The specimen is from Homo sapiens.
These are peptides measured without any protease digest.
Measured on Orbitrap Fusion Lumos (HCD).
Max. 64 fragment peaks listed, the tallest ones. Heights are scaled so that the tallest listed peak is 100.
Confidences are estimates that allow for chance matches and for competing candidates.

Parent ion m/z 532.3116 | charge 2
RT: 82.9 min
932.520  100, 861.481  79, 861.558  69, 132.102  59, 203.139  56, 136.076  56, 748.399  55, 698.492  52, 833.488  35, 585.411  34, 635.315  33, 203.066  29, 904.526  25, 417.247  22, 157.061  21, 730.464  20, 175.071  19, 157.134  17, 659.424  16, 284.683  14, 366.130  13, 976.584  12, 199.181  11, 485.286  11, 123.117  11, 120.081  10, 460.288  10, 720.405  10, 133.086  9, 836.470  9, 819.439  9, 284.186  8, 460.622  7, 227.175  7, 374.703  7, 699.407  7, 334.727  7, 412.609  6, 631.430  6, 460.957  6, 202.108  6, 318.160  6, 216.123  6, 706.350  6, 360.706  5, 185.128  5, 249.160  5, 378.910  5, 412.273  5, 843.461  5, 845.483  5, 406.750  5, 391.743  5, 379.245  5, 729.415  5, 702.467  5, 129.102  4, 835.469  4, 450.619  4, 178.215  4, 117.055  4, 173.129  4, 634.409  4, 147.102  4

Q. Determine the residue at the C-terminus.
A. Leucine or isoleucine, symbol L/I.

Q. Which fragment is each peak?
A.
132.102 → y1
136.076 → imm Y
175.071 → a2
185.128 → y2-H2O
199.181 → internal LL-CO
203.066 → b2
203.139 → y2
227.175 → internal LL
318.160 → b5 2+
366.130 → b3
374.703 → b6 2+
585.411 → y5
635.315 → b5
698.492 → y6
720.405 → a6
748.399 → b6
833.488 → a7
861.481 → b7
861.558 → y7
904.526 → a8
932.520 → b8
976.584 → y8

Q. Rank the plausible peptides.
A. SDYIRLLAI, high, 99%

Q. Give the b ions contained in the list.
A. b2, b3, b5, b6, b7 and b8.

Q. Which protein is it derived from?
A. Sorting nexin-1 (SNX1, Q13596), residues 397 to 405.